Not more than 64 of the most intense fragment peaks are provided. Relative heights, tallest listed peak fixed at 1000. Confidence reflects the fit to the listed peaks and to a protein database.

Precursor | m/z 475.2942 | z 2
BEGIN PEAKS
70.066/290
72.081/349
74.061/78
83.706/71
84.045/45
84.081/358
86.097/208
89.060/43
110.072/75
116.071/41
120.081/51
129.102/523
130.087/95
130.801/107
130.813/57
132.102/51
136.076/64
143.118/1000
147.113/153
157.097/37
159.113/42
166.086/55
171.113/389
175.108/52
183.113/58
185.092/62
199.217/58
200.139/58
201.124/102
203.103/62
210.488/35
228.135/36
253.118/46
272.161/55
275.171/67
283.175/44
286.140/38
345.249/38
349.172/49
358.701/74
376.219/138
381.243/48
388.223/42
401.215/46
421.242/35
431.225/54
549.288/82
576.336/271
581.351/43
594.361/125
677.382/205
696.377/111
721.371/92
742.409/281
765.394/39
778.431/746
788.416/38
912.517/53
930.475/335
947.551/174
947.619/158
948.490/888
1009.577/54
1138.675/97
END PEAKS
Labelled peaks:
mz,ion
147.113,y1
594.361,y6
129.102,y1-H2O
130.087,y1-NH3
70.066,imm. P
72.081,imm. V
84.045,imm. Q-NH3
84.081,imm. K-NH3
Ranking: {"KVQPPGPVK": "tentative"}
Looks chimeric with: AVTTTVTGAK [z=2] - b2 171.113, b3 272.161, y3 275.171, y4 376.219, y6 576.336, y7 677.382, y8 778.431

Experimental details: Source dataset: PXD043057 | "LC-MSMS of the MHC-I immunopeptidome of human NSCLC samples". Species sampled: Homo sapiens. Conditions of this sample: material: lung tumor tissue; clinical group: non-small cell lung carcinoma; extract: MHC class I immunoprecipitation (W6/32), eluted peptides. Peptides analyzed as is, no protease digest. Instrument = orbitrap.